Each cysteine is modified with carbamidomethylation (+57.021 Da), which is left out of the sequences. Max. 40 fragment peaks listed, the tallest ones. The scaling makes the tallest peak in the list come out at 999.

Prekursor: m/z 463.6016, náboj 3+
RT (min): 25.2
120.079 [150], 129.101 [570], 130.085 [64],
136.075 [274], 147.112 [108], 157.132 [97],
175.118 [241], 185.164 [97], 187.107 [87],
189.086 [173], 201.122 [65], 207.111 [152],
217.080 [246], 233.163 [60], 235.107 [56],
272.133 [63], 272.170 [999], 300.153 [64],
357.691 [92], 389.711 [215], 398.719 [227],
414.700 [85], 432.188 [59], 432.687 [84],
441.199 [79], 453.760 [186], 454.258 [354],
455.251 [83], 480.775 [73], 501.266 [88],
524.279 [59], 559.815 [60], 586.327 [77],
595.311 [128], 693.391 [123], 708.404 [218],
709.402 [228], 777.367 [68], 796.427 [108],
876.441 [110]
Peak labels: 175.118 = y1 +R; 272.170 = y2 +P; 586.327 = y5 +AKD; 300.153 = internal DIA; 136.075 = imm(Y)
Candidate: KLVDIAYAKDPR
Estimated confidence: very likely
Elemental formula: C63H105N17O18
Calculated monoisotopic mass: 1387.7823 Da
Backbone bonds with an ion: 3 of 11
Observed mass: 1387.783 Da

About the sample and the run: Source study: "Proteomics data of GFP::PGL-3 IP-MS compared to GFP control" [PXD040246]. In terms of species, the sample is from Caenorhabditis elegans. Immunoprecipitation-mass spectrometry was used to identify protein components of PGL granules in heat-stressed Caenorhabditis elegans embryos. GFP::PGL-3 was pulled down with GFP-Trap beads from extracts of embryos grown at 26 °C and compared with a GFP-only control pull-down. Protease: trypsin. Precursors were fragmented using HCD; instrument: Orbitrap Exploris 480.